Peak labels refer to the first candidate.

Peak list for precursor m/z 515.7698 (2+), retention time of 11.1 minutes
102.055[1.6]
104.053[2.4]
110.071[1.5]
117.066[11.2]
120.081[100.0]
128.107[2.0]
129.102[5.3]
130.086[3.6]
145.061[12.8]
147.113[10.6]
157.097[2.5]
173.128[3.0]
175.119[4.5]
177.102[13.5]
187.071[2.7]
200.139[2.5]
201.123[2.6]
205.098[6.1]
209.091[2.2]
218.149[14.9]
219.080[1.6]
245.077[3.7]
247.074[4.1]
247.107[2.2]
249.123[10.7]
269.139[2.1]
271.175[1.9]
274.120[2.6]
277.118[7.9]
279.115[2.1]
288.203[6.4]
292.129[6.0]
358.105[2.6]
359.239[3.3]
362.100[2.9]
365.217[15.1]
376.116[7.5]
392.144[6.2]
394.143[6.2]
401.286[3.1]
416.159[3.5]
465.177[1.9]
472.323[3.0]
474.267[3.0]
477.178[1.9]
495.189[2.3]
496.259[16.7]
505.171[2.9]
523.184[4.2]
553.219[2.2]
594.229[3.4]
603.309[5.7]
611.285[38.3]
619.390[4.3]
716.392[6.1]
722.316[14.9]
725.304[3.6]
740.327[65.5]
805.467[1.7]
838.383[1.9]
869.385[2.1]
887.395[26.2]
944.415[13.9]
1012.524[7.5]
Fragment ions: 175.119: y1 +R | 288.203: y2 +L | 359.239: y3 +A | 474.267: y4 +D | 603.309: y5 +E | 716.392: y6 +L | 271.175: y2-NH3 | 102.055: immonium E
Possible peptides:
* QWLEDALR (prob. 90%)
Molecular formula: C46H71N13O14
Monoisotopic mass: 1029.5243 Da
Mass error: +0.7 ppm
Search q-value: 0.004
Precursor neutral mass: 1029.525 Da
Order not fixed by the main ion series: Q1-W2

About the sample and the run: The peptides come from proteins digested with trypsin. The instrument in this experiment was Orbitrap Fusion Lumos.